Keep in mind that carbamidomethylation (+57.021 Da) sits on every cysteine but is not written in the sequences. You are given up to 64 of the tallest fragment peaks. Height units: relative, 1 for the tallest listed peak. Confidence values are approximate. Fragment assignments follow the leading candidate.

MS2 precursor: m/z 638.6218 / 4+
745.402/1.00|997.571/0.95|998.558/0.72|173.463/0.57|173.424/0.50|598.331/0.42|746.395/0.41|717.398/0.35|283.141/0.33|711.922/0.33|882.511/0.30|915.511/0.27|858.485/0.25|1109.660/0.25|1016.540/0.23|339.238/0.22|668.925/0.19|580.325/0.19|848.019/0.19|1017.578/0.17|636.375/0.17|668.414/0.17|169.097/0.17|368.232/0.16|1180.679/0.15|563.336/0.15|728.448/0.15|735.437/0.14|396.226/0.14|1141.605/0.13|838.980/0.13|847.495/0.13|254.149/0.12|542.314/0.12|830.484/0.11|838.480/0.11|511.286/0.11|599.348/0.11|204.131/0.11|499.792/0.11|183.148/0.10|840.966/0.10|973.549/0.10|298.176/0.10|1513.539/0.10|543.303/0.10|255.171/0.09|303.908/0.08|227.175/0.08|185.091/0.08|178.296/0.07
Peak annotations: -
Peptide call: no peptide assigned
Neutral mass: 2550.458 Da

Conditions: The sample is from Fusobacterium nucleatum subsp. nucleatum ATCC 23726. Experimental condition: strain: ATCC 23726. Digestion was done with trypsin. Mass spectrometer: Orbitrap Fusion. Fragmentation method: HCD.